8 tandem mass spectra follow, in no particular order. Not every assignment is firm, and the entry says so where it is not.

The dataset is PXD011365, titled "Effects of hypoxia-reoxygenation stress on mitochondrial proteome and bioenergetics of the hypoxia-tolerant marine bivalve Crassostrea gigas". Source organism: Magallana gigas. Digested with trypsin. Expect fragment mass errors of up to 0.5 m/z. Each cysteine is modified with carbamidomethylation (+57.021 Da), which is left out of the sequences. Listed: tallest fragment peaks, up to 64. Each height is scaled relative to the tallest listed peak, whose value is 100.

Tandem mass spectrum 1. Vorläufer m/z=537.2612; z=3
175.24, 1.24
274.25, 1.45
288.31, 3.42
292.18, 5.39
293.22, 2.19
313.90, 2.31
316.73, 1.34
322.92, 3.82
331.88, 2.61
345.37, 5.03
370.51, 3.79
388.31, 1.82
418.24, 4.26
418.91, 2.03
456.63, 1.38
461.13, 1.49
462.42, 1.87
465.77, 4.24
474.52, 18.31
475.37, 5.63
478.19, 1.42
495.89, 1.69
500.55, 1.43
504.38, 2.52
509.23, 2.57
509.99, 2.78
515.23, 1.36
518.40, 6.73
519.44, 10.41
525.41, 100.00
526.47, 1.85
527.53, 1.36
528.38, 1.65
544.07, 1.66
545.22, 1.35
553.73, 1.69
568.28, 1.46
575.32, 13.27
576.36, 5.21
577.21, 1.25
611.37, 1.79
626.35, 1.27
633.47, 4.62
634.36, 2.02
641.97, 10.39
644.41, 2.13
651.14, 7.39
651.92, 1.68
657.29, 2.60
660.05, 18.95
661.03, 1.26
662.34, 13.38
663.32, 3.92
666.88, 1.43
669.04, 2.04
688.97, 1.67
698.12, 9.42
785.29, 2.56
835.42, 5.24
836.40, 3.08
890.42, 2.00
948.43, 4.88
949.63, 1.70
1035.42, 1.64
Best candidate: YKPDTN(+0.98)DLSTEAVR, strong, 95%
Observed mass: 1608.762 Da
Fragment annotation:
660.05,y12^2 or b12-H2O^2
474.52,b8^2 or y4
662.34,y6
575.32,y5
518.40,b9^2
292.18,b2
835.42,b7
576.36,y5 M+1
345.37,y3
948.43,b8
633.47,b11^2
418.24,b7^2
465.77,b8-H2O^2
663.32,y6 M+1
288.31,y5^2
836.40,b7 M+1
331.88,y6^2
509.23,b9-H2O^2
504.38,b4
644.41,y6-H2O
669.04,b12^2
890.42,y8
949.63,b8 M+1

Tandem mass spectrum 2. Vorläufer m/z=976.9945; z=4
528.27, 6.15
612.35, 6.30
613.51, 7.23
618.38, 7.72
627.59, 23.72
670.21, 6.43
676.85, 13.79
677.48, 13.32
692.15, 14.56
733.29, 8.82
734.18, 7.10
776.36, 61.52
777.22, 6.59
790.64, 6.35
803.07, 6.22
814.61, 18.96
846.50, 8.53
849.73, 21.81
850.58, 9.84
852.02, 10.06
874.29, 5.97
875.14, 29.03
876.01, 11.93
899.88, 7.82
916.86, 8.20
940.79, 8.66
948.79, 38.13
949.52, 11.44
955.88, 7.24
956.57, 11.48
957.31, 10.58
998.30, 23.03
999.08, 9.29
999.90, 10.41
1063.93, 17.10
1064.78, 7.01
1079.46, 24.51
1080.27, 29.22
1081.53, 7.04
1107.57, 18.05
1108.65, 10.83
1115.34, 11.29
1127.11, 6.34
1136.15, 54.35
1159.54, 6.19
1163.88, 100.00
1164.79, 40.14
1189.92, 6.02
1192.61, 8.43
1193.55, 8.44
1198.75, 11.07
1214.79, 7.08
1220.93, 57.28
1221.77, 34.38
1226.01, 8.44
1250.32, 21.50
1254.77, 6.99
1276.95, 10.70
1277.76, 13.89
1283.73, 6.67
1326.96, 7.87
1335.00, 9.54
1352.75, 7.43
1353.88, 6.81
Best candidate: ELPDEDKIELAVINPAYVM(+15.99)GPVIN(+0.98)GSMSTSSEVVKR, weak, 40%; alternatively something unlisted, weak, 60%
Observed mass: 3903.949 Da
Fragment annotation:
1163.88,y22^2
776.36,y22^3
1220.93,y23^2
948.79,y18^2
1079.46,y20^2 or b19^2
627.59,b11^2
998.30,y19^2
1107.57,b20^2
676.85,b12^2
1115.34,y21^2
1276.95,y24^2
852.02,y24^3
1193.55,y11-NH3
1192.61,y11-H2O
1326.96,y25^2
1352.75,b12
1353.88,b12 M+1
790.64,b14^2
612.35,y5-H2O

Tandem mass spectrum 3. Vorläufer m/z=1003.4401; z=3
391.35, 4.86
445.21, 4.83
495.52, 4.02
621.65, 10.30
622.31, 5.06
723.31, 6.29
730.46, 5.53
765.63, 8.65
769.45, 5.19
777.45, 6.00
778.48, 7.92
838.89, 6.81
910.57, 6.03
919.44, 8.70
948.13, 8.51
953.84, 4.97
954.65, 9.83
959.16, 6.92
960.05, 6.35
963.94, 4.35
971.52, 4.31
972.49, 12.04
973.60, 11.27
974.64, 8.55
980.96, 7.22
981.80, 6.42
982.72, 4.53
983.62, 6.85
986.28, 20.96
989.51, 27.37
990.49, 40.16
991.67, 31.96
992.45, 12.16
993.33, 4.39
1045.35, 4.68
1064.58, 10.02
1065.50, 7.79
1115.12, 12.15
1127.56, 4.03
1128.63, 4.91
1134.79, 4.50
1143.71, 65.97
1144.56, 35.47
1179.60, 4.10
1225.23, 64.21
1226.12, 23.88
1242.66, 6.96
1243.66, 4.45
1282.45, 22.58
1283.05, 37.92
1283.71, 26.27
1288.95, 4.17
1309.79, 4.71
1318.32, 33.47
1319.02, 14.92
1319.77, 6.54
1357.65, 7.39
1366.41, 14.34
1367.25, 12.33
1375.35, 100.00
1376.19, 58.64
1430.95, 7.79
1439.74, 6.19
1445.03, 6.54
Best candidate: MQNADYGTYQCFATN(+0.98)DYGTSLSKPFK, moderate, 75%; alternatively something unlisted, very weak, 25%
Observed mass: 3007.298 Da
Fragment annotation:
1375.35,y24^2
1143.71,y20^2
1225.23,y21^2
1283.05,y22^2
1318.32,y23^2
1366.41,y24-H2O^2 or y24-NH3^2
1115.12,y19^2
1064.58,y18^2
765.63,y14^2
1357.65,y12
1242.66,y11
838.89,y15^2
723.31,b6
391.35,y3
445.21,b4
1243.66,y11 M+1
1127.56,y10

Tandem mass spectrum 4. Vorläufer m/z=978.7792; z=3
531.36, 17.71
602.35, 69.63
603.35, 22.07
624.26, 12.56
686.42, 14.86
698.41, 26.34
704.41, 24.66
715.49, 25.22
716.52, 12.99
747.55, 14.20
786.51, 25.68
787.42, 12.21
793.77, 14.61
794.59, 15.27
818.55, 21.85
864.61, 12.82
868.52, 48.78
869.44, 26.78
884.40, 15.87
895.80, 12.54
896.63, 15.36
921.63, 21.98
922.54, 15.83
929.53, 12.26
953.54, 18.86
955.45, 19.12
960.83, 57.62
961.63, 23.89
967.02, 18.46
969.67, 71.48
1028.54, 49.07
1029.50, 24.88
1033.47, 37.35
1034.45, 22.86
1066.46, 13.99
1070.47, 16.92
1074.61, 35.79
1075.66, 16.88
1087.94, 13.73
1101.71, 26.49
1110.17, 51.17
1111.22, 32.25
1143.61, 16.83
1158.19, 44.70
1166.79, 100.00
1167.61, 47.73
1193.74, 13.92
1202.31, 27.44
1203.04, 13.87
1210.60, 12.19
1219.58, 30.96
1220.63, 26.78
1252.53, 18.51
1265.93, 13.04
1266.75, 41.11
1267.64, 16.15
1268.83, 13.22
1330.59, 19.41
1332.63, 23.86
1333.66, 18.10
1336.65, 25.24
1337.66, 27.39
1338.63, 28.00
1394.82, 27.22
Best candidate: DPWGVRDEPEEFEGFDNQAIAQQQK at M+1, weak, 40%; alternatively DPWGVRDEPEEFEGFDN(+0.98)QAIAQQQK, very weak, 20%; alternatively DPWGVRDEPEEFEGFDNQ(+0.98)AIAQQQK, very weak, 10%; alternatively something unlisted, very weak, 30%
Observed mass: 2933.316 Da (M+1 peak)
Fragment annotation (best match):
1166.79,b20^2
602.35,y5
1110.17,b19^2
1028.54,y9
1074.61,b18^2
1202.31,b21^2
698.41,y6-NH3
786.51,y7
715.49,y6
1029.50,y9 M+1
603.35,y5 M+1
1330.59,b23^2 or y12-NH3
955.45,b8
953.54,b16^2
531.36,y4
1143.61,y10
793.77,b13^2 or y20^3
716.52,y6 M+1
895.80,b15^2
787.42,y7 M+1

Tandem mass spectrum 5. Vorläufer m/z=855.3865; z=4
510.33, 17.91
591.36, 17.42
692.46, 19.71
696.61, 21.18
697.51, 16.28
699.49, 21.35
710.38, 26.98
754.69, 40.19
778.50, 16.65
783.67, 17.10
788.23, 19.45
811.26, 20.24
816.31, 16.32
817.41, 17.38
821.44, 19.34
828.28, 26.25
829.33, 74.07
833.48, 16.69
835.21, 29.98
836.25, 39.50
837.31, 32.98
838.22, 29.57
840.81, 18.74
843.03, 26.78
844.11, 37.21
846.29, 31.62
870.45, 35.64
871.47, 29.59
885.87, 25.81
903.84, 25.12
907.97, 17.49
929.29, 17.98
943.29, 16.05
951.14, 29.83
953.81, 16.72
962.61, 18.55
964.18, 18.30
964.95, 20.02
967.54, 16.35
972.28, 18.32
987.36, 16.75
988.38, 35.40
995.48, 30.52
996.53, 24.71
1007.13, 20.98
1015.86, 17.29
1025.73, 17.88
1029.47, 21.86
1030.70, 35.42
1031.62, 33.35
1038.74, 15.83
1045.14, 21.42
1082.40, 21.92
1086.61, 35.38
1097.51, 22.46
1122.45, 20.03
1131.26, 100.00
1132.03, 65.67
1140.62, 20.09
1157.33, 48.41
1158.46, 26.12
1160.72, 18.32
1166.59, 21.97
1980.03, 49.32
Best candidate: SSWVMTCAYAPSGSYVACGGLDNICSIYSLK at M+1, moderate, 80%; alternatively SSWVMTCAYAPSGSYVACGGLDN(+0.98)ICSIYSLK, very weak, 5%
A deamidated peptide is hard to tell from a heavier isotope of the unmodified one.
Observed mass: 3417.517 Da (M+1 peak)
Fragment annotation (best match):
1131.26,y21^2
1157.33,b10
836.25,y15^2
870.45,y7
1086.61,b9
710.38,y6
1158.46,b10 M+1
885.87,y16^2
1097.51,y9
1166.59,y22^2
1082.40,y20^2
510.33,y4
591.36,b5

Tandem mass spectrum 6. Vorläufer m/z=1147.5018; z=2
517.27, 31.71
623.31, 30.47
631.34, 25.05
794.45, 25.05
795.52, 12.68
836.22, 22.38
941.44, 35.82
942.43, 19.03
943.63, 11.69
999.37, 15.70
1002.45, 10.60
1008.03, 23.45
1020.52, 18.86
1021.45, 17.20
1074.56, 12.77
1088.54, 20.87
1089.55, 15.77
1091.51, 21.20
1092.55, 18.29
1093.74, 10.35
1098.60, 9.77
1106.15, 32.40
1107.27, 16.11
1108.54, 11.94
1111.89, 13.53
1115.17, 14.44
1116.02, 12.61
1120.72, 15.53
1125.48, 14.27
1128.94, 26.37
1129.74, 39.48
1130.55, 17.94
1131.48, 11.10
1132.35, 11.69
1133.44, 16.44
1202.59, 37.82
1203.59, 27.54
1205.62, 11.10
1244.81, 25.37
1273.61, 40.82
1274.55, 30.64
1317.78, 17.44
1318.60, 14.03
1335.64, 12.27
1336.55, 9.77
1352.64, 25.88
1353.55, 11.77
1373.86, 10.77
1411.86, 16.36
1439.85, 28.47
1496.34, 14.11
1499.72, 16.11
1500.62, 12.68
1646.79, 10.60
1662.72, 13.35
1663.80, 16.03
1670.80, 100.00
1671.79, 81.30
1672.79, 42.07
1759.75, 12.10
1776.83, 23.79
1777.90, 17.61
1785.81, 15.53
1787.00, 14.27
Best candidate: FMQTDPNWANFFYNPDTGK at M+1, strong, 85%; alternatively something unlisted, very weak, 15%
Observed mass: 2292.989 Da (M+1 peak)
Fragment annotation:
1670.80,y14
1671.79,y14 M+1
1273.61,y11
1202.59,y10
941.44,y8
517.27,y5
1274.55,y11 M+1
623.31,b5
1203.59,y10 M+1
1352.64,b11
631.34,y6
794.45,y7
1776.83,b14
1008.03,y17^2
836.22,y14^2
1091.51,b9
1088.54,y9
942.43,y8 M+1
1020.52,b8
1092.55,b9 M+1
1777.90,b14 M+1
1499.72,b12
1663.80,b13 M+1
1089.55,y9 M+1
1785.81,y15
1787.00,y15 M+1
1662.72,b13
1074.56,b9-NH3
795.52,y7 M+1
1500.62,b12 M+1
1335.64,b11-NH3
1759.75,b14-NH3
1353.55,b11 M+1
1205.62,b10
1002.45,b8-H2O
1336.55,b11-NH3 M+1

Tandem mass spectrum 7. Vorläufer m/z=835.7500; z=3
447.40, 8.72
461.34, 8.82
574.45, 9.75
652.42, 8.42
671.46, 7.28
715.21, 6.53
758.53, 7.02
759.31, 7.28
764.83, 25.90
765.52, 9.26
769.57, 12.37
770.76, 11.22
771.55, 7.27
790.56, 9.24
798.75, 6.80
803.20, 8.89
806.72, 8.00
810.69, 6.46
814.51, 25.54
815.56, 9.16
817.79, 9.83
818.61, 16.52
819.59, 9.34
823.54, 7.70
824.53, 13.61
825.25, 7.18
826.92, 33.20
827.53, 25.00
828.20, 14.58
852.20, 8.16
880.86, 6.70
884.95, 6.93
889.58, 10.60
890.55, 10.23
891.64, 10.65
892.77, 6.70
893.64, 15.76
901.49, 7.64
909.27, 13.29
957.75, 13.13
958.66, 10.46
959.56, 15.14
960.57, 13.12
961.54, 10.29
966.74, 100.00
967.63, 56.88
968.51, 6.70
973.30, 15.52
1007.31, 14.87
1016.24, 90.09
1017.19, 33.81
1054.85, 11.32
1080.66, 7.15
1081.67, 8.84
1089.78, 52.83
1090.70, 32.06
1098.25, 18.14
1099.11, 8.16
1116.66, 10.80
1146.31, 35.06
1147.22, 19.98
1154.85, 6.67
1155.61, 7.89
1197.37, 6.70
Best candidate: ITLFVN(+0.98)GSMSHSASGNSPQLTTVR, moderate, 65%; alternatively ITLFVNGSMSHSASGN(+0.98)SPQLTTVR, very weak, 10%; alternatively something unlisted, very weak, 25%
The site of the modification is ambiguous.
Observed mass: 2504.228 Da
Fragment annotation (best match):
966.74,y19^2
1016.24,y20^2
1089.78,y21^2
1146.31,y22^2
814.51,y7
909.27,y18^2
1116.66,b22^2
574.45,b5
815.56,y7 M+1
803.20,b16^2
901.49,y8
671.46,b6-H2O
1080.66,y21-H2O^2

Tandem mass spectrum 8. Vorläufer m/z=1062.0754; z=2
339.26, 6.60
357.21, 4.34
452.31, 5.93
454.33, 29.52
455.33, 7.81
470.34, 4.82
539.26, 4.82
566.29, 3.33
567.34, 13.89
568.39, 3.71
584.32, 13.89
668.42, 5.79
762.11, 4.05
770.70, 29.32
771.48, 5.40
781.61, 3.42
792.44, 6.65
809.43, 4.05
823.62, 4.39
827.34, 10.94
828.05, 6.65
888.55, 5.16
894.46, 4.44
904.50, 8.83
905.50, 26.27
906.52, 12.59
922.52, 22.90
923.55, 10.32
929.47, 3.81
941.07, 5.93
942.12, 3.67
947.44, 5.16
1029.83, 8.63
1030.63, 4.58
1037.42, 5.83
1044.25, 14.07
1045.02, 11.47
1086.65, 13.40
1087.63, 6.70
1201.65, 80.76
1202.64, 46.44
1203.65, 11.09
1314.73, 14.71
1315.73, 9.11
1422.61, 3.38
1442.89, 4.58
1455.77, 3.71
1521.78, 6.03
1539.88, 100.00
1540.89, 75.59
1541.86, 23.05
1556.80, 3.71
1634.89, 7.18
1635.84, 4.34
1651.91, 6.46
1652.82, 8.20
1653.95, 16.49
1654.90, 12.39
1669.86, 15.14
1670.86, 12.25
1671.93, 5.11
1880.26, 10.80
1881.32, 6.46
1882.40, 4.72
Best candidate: ELNLNPQIN(+0.98)GTM(+15.99)LTIPIPK, very strong, 98%
Observed mass: 2122.136 Da
Fragment annotation:
1539.88,y14
1201.65,y11
1540.89,y14 M+1
1202.64,y11 M+1
454.33,y4
770.70,y14^2
905.50,b8-NH3
922.52,b8
1653.95,y15
1669.86,b15
1314.73,y12
567.34,b5-NH3 or y5
584.32,b5
1086.65,y10
906.52,b8-NH3 M+1
1654.90,y15 M+1
1670.86,b15 M+1
827.34,y15^2
923.55,b8 M+1
1315.73,y12 M+1
904.50,b8-H2O
1652.82,b15-NH3
455.33,y4 M+1
1087.63,y10 M+1
792.44,b7-NH3
1651.91,b15-H2O
1521.78,y14-H2O
452.31,b4-H2O
941.07,y17^2
1037.42,b9
668.42,y6
470.34,b4
1442.89,y13
894.46,a8
809.43,b7
1455.77,b13
1556.80,b14
781.61,y7
566.29,b5-H2O